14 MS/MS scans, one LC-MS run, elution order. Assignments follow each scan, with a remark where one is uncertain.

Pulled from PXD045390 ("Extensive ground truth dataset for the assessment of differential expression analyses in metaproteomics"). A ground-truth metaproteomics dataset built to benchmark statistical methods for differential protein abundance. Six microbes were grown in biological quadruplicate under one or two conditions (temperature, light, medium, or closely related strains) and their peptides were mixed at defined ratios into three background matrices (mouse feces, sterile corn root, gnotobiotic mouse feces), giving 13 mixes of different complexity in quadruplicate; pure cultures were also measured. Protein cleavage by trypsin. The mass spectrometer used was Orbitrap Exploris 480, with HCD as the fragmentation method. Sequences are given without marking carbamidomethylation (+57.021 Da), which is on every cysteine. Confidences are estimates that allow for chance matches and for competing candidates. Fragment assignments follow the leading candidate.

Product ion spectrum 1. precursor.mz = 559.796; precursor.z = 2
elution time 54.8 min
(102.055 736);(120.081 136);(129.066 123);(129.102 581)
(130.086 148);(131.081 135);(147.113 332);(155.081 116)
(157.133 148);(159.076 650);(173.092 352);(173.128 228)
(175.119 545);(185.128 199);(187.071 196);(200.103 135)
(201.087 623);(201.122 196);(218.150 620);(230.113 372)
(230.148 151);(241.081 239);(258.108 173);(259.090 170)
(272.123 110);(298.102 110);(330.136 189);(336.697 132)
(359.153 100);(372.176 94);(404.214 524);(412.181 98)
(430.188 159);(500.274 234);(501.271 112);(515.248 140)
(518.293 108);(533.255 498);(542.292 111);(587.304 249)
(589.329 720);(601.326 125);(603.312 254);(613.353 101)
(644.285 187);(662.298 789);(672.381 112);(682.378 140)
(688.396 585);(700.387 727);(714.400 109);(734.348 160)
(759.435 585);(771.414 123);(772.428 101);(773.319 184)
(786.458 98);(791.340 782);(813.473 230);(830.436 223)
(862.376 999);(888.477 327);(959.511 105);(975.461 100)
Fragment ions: 175.119: y1 +R, 518.293: y4 +ETI, 589.329: y5 +A, 688.396: y6 +V, 759.435: y7 +A, 888.477: y8 +E, 959.511: y9 +A, 159.076: b2 +TG, 230.113: b3 +A, 359.153: b4 +E, 430.188: b5 +A, 501.271: y4-NH3, 412.181: b5-H2O, 131.081: a2, 258.108: internal GAE, 272.123: internal AEA, 102.055: Imm-E
Peptide matches:
- TGAEAVAETIR as its M+1 isotope (99%)
Molecular formula: C46H80N14O18; Matched intensity: 31%; Precursor neutral mass: 1117.577 Da (M+1 peak); Order not fixed by the main ion series: T1-G2, E8-I10

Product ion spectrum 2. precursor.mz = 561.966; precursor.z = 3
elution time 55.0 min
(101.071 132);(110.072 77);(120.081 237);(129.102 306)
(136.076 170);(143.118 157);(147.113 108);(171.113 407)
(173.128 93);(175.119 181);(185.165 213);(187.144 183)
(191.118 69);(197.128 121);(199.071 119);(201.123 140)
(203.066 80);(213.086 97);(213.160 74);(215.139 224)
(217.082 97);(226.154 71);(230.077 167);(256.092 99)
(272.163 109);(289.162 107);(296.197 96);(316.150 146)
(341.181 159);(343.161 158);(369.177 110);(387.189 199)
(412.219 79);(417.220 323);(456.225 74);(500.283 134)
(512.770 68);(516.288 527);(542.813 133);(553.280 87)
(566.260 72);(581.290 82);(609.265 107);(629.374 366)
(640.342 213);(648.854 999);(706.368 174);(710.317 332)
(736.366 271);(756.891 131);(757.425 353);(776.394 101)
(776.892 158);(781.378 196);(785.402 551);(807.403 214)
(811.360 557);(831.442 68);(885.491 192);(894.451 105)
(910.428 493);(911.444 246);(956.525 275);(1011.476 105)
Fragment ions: 175.119: y1 +R, 289.162: y2 +N, 417.220: y3 +Q, 516.288: y4 +V, 629.374: y5 +L, 757.425: y6 +Q, 885.491: y7 +Q, 956.525: y8 +A, 542.813: y9(2+) +K, 648.854: y11(2+) +PD, 706.368: y12(2+) +D, 756.891: y13(2+) +T, 785.402: y14(2+) +G, 171.113: b2 +LG, 272.163: b3 +T, 387.189: b4 +D, 640.342: y11-NH3(2+), 776.394: y14-H2O(2+), 776.892: y14-NH3(2+), 369.177: b4-H2O, 781.378: b8-NH3, 143.118: a2, 185.165: internal LV-CO, 199.071: internal TD-H2O, 213.086: internal DP, 213.160: internal LV, 217.082: internal TD, 341.181: internal PDK, 412.219: internal PDKA, 101.071: Imm-Q
Peptide matches:
- LGTDPDKAQQLVQNR as its M+1 isotope (99%)
Molecular formula: C70H119N23O25; Matched intensity: 55%; Precursor neutral mass: 1682.876 Da (M+1 peak); Order not fixed by the main ion series: P5-D6

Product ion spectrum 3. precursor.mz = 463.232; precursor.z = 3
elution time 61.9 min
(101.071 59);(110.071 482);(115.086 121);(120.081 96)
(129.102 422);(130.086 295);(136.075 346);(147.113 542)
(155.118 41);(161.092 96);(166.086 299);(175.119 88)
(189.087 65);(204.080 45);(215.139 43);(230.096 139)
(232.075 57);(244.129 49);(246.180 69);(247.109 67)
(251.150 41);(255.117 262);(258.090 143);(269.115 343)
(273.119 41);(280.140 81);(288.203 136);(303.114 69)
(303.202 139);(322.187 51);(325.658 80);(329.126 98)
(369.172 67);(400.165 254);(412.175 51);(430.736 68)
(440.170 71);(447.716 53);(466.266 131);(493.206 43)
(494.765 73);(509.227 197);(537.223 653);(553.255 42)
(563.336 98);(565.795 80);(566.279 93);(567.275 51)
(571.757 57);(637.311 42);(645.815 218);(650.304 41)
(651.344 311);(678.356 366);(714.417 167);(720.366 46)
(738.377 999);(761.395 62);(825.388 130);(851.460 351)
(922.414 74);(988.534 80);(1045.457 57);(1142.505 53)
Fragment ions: 147.113: y1 +K, 246.180: y2 +V, 303.202: y3 +G, 466.266: y4 +Y, 651.344: y6 +GQ, 738.377: y7 +S, 851.460: y8 +L, 494.765: y9(2+) +H, 565.795: y11(2+) +AA, 645.815: y12(2+) +C, 258.090: b2 +PC, 329.126: b3 +A, 400.165: b4 +A, 537.223: b5 +H, 269.115: b5(2+), 650.304: b6 +L, 325.658: b6(2+), 369.172: b7(2+) +S, 922.414: b9 +GQ, 1142.505: b11 +YG, 571.757: b11(2+), 129.102: y1-H2O, 130.086: y1-NH3, 720.366: y7-H2O, 637.311: y12-NH3(2+), 230.096: a2, 509.227: a5, 204.080: internal CA-CO, 232.075: internal CA, 251.150: internal HL, 273.119: internal SGQ, 280.140: internal AAH, 303.114: internal CAA, 322.187: internal AHL, 440.170: internal CAAH, 101.071: Imm-Q, 110.071: Imm-H, 136.075: Imm-Y
Peptide matches:
- PCAAHLSGQYGVK (99%)
Molecular formula: C60H94N18O18S; Matched intensity: 73%; Precursor neutral mass: 1386.674 Da; Order not fixed by the main ion series: G8-Q9

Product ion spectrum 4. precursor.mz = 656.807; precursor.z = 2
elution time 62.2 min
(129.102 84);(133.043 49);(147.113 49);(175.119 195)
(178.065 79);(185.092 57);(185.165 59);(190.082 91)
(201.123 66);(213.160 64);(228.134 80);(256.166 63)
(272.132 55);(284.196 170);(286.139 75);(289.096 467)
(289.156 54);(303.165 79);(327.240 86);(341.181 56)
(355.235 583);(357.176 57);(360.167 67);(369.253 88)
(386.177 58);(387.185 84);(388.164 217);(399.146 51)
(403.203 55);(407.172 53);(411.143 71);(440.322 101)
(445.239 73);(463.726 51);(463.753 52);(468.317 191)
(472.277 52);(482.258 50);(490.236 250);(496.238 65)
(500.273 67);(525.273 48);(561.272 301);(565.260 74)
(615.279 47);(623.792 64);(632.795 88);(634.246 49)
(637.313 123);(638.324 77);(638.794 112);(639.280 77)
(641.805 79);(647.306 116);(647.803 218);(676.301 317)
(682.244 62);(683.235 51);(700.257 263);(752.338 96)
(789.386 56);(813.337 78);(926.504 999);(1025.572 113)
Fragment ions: nothing assigned
Peptide matches: no reliable match
Precursor neutral mass: 1311.599 Da

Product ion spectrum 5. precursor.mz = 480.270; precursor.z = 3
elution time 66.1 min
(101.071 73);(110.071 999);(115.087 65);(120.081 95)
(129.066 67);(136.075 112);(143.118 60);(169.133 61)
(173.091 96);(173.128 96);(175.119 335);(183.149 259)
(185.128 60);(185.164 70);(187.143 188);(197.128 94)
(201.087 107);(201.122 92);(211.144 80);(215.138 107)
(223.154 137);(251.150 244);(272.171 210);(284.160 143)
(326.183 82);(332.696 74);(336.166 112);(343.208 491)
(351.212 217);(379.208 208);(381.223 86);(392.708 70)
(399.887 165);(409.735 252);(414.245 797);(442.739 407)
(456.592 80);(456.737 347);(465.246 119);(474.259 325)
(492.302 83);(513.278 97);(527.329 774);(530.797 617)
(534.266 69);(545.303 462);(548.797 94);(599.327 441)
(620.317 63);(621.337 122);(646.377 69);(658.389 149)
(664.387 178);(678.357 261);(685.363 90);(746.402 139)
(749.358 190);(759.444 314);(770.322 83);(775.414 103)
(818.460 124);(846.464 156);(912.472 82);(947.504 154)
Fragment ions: 175.119: y1 +R, 343.208: y3 +PA, 414.245: y4 +A, 527.329: y5 +L, 664.387: y6 +H, 332.696: y6(2+), 381.223: y7(2+) +P, 818.460: y8 +G, 409.735: y8(2+), 947.504: y9 +E, 474.259: y9(2+), 530.797: y10(2+) +L, 599.327: y11(2+) +H, 399.887: y11(3+), 456.592: y13(3+) +GL, 129.066: b2 +AG, 379.208: b4 +LH, 621.337: b6 +LE, 678.357: b7 +G, 775.414: b8 +P, 912.472: b9 +H, 456.737: b9(2+), 513.278: b10(2+) +L, 548.797: b11(2+) +A, 326.183: y3-NH3, 465.246: y9-H2O(2+), 101.071: a2, 351.212: a4, 185.128: internal LA, 223.154: internal LH-CO, 251.150: internal LH, 110.071: Imm-H
Peptide matches:
- AGLHLEGPHLAPAR (99%)
Molecular formula: C64H103N21O17; Matched intensity: 65%; Precursor neutral mass: 1437.788 Da; Order not fixed by the main ion series: P12-A13

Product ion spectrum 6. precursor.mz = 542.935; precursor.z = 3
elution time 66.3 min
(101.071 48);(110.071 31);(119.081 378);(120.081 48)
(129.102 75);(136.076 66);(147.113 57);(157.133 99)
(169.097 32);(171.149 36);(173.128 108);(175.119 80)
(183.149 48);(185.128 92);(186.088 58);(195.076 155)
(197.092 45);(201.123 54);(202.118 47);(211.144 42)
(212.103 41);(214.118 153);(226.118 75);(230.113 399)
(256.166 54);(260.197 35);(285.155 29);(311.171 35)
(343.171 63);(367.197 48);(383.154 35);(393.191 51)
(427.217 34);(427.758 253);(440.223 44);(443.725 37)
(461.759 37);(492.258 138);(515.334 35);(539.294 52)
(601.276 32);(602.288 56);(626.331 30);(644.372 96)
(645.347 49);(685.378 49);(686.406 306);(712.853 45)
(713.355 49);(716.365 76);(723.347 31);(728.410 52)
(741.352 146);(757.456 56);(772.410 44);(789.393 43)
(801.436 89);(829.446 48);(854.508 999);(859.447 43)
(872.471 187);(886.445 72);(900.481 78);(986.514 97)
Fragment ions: 175.119: y1 +R, 393.191: y3 +SM, 492.258: y4 +V, 789.393: y7 +D[-18.0106]SI, 886.445: y8 +P, 443.725: y8(2+), 343.171: b3 +RGE, 440.223: b4 +P, 539.294: b5 +V, 626.331: b6 +S, 741.352: b7 +D, 212.103: b4-NH3(2+), 723.347: b7-H2O, 713.355: a7
Peptide matches:
- RGEPVSDPD[-18.0106]SIVSMR (25%)
- RGEPVSDPDS[-18.0106]IVSMR (15%)
- something else (60%)
Too few site-determining ions to place the modification firmly.
Precursor neutral mass: 1625.783 Da

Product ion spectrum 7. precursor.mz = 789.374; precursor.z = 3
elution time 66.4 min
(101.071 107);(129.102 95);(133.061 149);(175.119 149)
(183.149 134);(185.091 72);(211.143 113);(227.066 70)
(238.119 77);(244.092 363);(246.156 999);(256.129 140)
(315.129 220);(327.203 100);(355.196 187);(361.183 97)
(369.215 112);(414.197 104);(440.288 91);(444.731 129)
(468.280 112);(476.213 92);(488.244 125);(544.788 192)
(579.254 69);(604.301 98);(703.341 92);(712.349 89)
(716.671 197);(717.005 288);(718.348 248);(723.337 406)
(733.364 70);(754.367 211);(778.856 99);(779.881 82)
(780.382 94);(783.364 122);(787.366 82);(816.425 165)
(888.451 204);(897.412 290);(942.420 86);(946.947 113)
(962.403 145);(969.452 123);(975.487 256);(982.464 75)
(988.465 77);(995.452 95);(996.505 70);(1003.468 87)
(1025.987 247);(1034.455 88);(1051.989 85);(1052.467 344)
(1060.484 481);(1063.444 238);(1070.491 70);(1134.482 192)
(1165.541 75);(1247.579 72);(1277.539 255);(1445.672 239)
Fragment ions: 175.119: y1 +R, 246.156: y2 +A, 361.183: y3 +D, 476.213: y4 +D, 604.301: y5 +K, 718.348: y6 +N, 888.451: y8 +GL, 444.731: y8(2+), 975.487: y9 +S, 488.244: y9(2+), 544.788: y10(2+) +L, 712.349: y13(2+) +YGD, 969.452: y17(2+), 1025.987: y18(2+) +L, 244.092: b2 +DQ, 315.129: b3 +A, 414.197: b7(2+), 942.420: b8 +D, 1277.539: b11 +YGD, 1060.484: b19(2+), 703.341: y13-H2O(2+), 227.066: b2-NH3, 783.364: prec-NH3(3+), 101.071: Imm-Q
Peptide matches:
- DQALNERDYGDLSGLNKDDAR as its M+1 isotope (99%)
Molecular formula: C96H153N31O39; Matched intensity: 47%; Precursor neutral mass: 2365.100 Da (M+1 peak); Order not fixed by the main ion series: D1-Q2, N5-R7, Y9-D11, G14-L15

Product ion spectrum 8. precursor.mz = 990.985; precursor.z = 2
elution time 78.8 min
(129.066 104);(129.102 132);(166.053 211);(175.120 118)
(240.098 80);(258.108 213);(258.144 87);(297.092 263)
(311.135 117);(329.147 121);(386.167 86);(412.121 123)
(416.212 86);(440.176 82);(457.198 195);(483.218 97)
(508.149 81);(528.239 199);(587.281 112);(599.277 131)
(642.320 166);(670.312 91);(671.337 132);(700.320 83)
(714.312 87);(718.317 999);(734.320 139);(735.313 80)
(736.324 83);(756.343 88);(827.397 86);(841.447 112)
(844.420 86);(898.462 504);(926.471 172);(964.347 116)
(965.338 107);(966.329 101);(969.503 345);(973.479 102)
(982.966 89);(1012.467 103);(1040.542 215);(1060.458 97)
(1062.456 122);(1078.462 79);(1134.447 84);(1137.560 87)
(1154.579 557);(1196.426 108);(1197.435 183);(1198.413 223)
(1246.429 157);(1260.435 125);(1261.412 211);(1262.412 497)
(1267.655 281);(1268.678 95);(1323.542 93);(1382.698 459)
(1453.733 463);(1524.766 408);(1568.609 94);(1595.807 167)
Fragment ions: 671.337: y6, 841.447: y8 +GI, 898.462: y9 +G, 969.503: y10 +A, 1040.542: y11 +A, 1154.579: y12 +N, 1267.655: y13 +I, 1382.698: y14 +D, 1453.733: y15 +A, 1524.766: y16 +A, 1595.807: y17 +A, 129.066: b2 +GA, 258.108: b3 +E, 386.167: b4 +Q, 457.198: b5 +A, 528.239: b6 +A, 599.277: b7 +A, 714.312: b8 +D, 827.397: b9 +I, 1012.467: b11 +NA, 129.102: y1-H2O, 1137.560: y12-NH3, 240.098: b3-H2O, 440.176: b5-NH3, 311.135: internal AEQ-H2O, 329.147: internal AEQ
Peptide matches:
- GAEQAAADINAAGGIN[-17.0265]GEQIK (50%)
- GAEQAAADINAAGGINGEQ[-17.0265]IK (20%)
- something else (30%)
Too few site-determining ions to place the modification firmly.
Precursor neutral mass: 1979.955 Da

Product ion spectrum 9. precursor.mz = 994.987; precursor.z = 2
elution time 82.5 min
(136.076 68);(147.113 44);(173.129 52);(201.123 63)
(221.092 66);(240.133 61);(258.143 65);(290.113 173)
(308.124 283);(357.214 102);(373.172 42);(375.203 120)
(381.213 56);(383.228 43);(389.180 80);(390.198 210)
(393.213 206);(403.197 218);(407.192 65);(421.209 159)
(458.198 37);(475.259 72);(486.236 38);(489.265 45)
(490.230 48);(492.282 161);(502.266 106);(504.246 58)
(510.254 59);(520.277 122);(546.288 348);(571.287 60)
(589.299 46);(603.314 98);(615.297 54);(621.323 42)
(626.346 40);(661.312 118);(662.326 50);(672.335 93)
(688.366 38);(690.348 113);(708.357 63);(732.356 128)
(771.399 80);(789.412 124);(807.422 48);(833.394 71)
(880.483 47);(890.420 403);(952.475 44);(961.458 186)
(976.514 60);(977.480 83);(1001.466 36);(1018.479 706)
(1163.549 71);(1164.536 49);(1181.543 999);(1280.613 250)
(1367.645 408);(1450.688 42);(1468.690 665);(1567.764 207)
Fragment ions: 147.113: y1 +K, 390.198: y3 +NE, 489.265: y4 +V, 546.288: y5 +G, 661.312: y6 +D, 732.356: y7 +A, 833.394: y8 +T, 890.420: y9 +G, 961.458: y10 +A, 1018.479: y11 +G, 1181.543: y12 +Y, 1280.613: y13 +V, 1367.645: y14 +S, 1468.690: y15 +T, 1567.764: y16 +V, 221.092: b2 +YG, 308.124: b3 +S, 421.209: b4 +I, 520.277: b5 +V, 621.323: b6 +T, 708.357: b7 +S, 807.422: b8 +V, 258.143: y2-H2O, 373.172: y3-NH3, 1450.688: y15-H2O, 290.113: b3-H2O, 403.197: b4-H2O, 502.266: b5-H2O, 603.314: b6-H2O, 690.348: b7-H2O, 789.412: b8-H2O, 952.475: b9-H2O, 393.213: a4, 492.282: a5, 173.129: internal SI-CO, 201.123: internal SI, 357.214: internal GSIV, 407.192: internal SVYG, 136.076: Imm-Y
Peptide matches:
- YGSIVTSVYGAGTADGVNEK as its M+1 isotope (99%)
Molecular formula: C86H134N22O32; Matched intensity: 83%; Taxon: Rhizobium johnstonii; Precursor neutral mass: 1987.959 Da (M+1 peak); Order not fixed by the main ion series: Y1-G2, N18-E19

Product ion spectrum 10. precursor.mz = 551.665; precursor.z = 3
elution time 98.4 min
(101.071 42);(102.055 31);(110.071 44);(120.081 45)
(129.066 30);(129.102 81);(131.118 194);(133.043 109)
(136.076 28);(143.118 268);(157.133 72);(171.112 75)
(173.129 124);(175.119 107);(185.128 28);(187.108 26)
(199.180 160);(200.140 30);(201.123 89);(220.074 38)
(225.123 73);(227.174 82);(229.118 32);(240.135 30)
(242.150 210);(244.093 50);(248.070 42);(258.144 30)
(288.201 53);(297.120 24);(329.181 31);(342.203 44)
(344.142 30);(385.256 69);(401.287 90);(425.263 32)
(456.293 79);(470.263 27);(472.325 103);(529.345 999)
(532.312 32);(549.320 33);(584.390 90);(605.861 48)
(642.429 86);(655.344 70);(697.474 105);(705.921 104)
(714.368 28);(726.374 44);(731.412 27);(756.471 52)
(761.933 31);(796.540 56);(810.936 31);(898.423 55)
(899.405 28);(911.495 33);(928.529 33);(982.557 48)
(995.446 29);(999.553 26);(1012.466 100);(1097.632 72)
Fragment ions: 175.119: y1 +R, 288.201: y2 +L, 385.256: y3 +P, 456.293: y4 +A, 584.390: y5 +K, 697.474: y6 +L, 796.540: y7 +V, 1097.632: y10 +DDA, 549.320: y10(2+), 605.861: y11(2+) +I, 705.921: y13(2+) +SL, 242.150: b2 +LQ, 329.181: b3 +S, 225.123: b2-NH3, 342.203: internal LID, 344.142: internal IDD, 101.071: Imm-Q
Peptide matches:
- LQSLIDDAVLKAPLR as its M+1 isotope (99%)
Molecular formula: C74H130N20O22; Matched intensity: 25%; Precursor neutral mass: 1651.973 Da (M+1 peak); Order not fixed by the main ion series: L1-Q2, D6-A8

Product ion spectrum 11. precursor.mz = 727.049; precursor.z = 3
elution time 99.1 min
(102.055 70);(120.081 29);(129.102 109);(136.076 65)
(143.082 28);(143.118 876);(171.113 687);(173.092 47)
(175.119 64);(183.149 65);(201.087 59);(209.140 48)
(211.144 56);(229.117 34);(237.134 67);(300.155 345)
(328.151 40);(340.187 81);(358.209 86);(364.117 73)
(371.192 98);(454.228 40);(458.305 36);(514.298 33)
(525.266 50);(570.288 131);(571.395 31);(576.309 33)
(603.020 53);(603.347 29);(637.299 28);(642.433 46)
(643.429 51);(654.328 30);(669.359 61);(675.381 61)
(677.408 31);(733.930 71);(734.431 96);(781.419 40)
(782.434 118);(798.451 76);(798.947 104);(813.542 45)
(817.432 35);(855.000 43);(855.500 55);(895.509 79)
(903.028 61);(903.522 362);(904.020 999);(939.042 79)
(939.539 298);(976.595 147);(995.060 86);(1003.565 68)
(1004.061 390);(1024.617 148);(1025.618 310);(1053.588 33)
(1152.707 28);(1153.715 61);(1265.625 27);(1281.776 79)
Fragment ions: 358.209: y3 +PNK, 570.288: y5 +PD, 669.359: y6 +V, 782.434: y7 +I, 895.509: y8 +L, 1053.588: y10 +GT, 237.134: b2 +HV, 576.309: b5 +PLE, 675.381: b6 +V, 129.102: y1-H2O, 1265.625: b12-H2O, 209.140: a2, 102.055: Imm-E, 136.076: Imm-Y
Peptide matches:
- HVPLEVYGTEGTLIVPDPNK as its M+1 isotope (85%)
- something else (15%)
Molecular formula: C99H156N24O31; Matched intensity: 13%; Precursor neutral mass: 2178.125 Da (M+1 peak); Order not fixed by the main ion series: H1-V2, P3-E5, Y7-E10, G11-T12, P16-D17, P18-K20

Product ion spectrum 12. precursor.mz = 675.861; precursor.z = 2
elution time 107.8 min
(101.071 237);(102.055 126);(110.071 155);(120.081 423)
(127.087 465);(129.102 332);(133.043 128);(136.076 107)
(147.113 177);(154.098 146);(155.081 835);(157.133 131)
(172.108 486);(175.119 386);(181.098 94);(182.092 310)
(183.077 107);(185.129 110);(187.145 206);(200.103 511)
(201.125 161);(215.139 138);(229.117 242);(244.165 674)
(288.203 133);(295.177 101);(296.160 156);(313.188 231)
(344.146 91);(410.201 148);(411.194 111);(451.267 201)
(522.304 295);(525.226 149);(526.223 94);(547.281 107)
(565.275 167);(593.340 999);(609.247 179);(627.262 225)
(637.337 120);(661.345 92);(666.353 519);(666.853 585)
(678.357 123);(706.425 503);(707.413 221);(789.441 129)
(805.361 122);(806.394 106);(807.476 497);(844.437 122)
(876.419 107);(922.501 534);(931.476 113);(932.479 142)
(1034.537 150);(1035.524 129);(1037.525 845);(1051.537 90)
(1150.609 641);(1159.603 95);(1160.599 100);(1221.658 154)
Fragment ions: 175.119: y1 +R, 288.203: y2 +L, 451.267: y3 +Y, 522.304: y4 +A, 593.340: y5 +A, 706.425: y6 +I, 807.476: y7 +T, 922.501: y8 +D, 1037.525: y9 +D, 1150.609: y10 +L, 1221.658: y11 +A, 200.103: b2 +QA, 313.188: b3 +L, 182.092: b2-H2O, 183.077: b2-NH3, 295.177: b3-H2O, 296.160: b3-NH3, 410.201: b4-H2O, 525.226: b5-H2O, 627.262: b6-NH3, 101.071: a1, 172.108: a2, 666.353: prec-H2O(2+), 157.133: internal AL-CO, 185.129: internal AL, 187.145: internal TI-CO, 201.125: internal LD-CO, 215.139: internal TI, 229.117: internal LD, 344.146: internal LDD, 136.076: Imm-Y, 666.853: prec-H2O(2+) 13C
Peptide matches:
- QALDDTIAAYLR as its M+1 isotope (99%)
Molecular formula: C59H96N16O20; Matched intensity: 62%; Precursor neutral mass: 1349.707 Da (M+1 peak); Order not fixed by the main ion series: none

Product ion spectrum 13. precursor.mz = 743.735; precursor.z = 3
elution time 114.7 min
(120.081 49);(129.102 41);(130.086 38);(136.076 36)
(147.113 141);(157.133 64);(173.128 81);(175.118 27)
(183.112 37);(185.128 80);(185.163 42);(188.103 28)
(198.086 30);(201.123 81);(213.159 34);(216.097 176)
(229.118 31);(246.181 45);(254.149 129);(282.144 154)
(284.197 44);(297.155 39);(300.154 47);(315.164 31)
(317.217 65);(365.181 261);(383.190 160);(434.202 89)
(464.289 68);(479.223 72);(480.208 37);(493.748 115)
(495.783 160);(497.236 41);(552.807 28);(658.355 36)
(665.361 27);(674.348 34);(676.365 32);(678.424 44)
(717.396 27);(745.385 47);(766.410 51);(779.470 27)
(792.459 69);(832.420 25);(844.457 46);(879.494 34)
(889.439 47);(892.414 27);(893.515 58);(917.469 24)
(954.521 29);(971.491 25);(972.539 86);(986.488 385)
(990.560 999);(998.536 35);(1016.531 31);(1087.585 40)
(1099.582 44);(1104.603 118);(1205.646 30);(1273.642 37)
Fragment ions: 175.118: y1 +R, 717.396: y6, 832.420: y7 +D, 889.439: y8 +G, 986.488: y9 +P, 493.748: y9(2+), 1099.582: y10 +L, 185.128: b2 +AI, 284.197: b3 +V, 676.365: b7, 1016.531: b11, 658.355: b7-H2O, 998.536: b11-H2O, 157.133: a2, 254.149: internal PVG, 383.190: internal LPGD, 136.076: Imm-Y
Peptide matches:
- AIVAGTYPVGSILPGDTELAQR as its M+1 isotope (90%)
Molecular formula: C99H162N26O32; Matched intensity: 26%; Precursor neutral mass: 2228.183 Da (M+1 peak); Order not fixed by the main ion series: A1-I2, A4-Y7, P8-S11, T17-Q21

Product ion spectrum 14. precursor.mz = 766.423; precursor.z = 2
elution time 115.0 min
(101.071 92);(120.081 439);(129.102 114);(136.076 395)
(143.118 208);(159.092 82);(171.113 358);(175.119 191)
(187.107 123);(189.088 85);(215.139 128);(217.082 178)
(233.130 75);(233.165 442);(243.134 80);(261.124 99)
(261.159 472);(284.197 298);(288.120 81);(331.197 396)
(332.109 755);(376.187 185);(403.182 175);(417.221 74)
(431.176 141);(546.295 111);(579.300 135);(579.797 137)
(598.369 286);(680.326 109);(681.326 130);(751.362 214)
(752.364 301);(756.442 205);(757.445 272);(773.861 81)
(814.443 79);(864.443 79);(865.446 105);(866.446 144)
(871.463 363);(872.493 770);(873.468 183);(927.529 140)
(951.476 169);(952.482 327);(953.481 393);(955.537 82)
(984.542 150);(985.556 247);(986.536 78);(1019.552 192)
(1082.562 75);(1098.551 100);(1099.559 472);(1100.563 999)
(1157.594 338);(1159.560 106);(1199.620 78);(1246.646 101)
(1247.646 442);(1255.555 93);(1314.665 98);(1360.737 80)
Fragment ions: 175.119: y1 +R, 598.369: y6, 756.442: y8 +GT, 871.463: y9 +D, 984.542: y10 +I, 1246.646: y12 +FD, 171.113: b2 +AV, 284.197: b3 +I, 546.295: b5 +FD, 1082.562: y11-NH3, 143.118: a2, 376.187: internal IFD, 120.081: Imm-F, 757.445: y8 13C, 1247.646: y12 13C
Peptide matches:
- AVIFDIDGTPLAAAR as its M+2 isotope (99%)
Molecular formula: C69H112N18O21; Matched intensity: 26%; Precursor neutral mass: 1530.831 Da (M+2 peak); Order not fixed by the main ion series: A1-V2, F4-D5, G8-T9, P10-A14